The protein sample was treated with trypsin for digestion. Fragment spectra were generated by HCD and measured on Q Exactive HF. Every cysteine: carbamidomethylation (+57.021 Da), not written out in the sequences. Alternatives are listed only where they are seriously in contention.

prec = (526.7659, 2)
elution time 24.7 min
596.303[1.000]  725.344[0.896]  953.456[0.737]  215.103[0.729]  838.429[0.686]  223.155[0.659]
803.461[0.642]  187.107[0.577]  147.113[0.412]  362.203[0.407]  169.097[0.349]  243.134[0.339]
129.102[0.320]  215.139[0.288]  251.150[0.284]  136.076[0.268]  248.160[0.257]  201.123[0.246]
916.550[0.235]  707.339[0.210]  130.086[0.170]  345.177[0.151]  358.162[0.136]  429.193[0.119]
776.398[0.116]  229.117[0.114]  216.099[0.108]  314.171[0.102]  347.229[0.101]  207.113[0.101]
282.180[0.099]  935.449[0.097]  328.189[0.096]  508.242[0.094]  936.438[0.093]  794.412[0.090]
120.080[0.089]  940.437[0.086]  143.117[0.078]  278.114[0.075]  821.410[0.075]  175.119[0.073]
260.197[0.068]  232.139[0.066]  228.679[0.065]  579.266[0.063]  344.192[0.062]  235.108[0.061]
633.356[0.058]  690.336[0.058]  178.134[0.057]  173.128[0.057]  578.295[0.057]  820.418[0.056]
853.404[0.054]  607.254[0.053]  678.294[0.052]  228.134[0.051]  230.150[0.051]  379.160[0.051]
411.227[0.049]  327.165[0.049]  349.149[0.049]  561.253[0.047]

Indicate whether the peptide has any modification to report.
Negative.

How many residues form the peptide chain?
9 residues long.

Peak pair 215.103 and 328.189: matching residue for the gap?
Gap of 113.086 observed, consistent with residue mass 113.084 for leucine or isoleucine (L/I).

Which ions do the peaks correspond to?
147.113 = y1 | 248.160 = y2 | 362.203 = y3 | 596.303 = y5 | 725.344 = y6 | 838.429 = y7 | 953.456 = y8 | 215.103 = b2 | 328.189 = b3 | 129.102 = y1-H2O | 130.086 = y1-NH3 | 230.150 = y2-H2O | 344.192 = y3-H2O | 345.177 = y3-NH3 | 508.242 = y4-NH3 | 578.295 = y5-H2O | 707.339 = y6-H2O | 820.418 = y7-H2O | 821.410 = y7-NH3 | 935.449 = y8-H2O | 936.438 = y8-NH3 | 187.107 = a2 | 201.123 = int DL-CO | 207.113 = int AY-CO | 215.139 = int LE-CO | 216.099 = int NT | 229.117 = int DL | 235.108 = int AY | 243.134 = int LE | 278.114 = int YN | 314.171 = int LEA | 349.149 = int AYN | 358.162 = int DLE | 379.160 = int YNT | 136.076 = imm Y

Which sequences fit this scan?
VDLEAYNTK, 99%

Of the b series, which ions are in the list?
b2 and b3.

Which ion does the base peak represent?
What appears at m/z 596.303 is y5, namely the last 5 residues (AYNTK), charge 1+.

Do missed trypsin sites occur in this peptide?
No site was missed.

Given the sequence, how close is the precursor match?
Error -1.3 ppm vs. calculated m/z 526.7666.